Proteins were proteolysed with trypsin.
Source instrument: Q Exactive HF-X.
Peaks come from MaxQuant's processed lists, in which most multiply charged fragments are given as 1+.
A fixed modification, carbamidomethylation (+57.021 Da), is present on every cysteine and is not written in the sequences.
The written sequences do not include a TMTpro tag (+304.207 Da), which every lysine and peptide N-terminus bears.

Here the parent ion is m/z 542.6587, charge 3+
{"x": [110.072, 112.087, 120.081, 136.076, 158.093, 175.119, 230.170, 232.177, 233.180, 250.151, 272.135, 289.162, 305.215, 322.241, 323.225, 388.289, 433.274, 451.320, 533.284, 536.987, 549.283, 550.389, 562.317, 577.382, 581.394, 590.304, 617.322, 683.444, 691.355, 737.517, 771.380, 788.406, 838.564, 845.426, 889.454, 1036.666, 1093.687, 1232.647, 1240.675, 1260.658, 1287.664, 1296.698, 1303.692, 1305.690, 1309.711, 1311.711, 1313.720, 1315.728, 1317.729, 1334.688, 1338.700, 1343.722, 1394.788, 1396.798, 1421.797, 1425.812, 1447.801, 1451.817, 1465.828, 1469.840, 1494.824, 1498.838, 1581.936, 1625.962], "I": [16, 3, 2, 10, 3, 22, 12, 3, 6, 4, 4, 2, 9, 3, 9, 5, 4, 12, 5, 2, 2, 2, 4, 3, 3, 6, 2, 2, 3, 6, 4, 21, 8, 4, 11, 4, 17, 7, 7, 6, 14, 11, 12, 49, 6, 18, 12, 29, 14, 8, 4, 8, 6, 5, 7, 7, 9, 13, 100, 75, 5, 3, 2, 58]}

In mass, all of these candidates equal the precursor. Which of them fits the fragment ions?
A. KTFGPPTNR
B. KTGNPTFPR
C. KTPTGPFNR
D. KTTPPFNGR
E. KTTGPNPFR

Option: C; peptide: KTPTGPFNR. Matching b and y ions: 6 for A, 5 for B, 11 for C, 7 for D and 7 for E.

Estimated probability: 99%
Ions assigned: 1625.962 [precursor], 175.119 [y1], 788.406 [y7], 1093.687 [b5], 889.454 [y8], 305.215 [intact tag], 838.564 [b2], 590.304 [y5], 737.517 [b1], 533.284 [y4], 771.380 [y7-NH3], 272.135 [y2-NH3], 1036.666 [b4], 112.087 [R-NH3 immonium], 158.093 [y1-NH3], 691.355 [y6], 289.162 [y2], 120.081 [F immonium], 536.987 [precursor-NH3(3+)]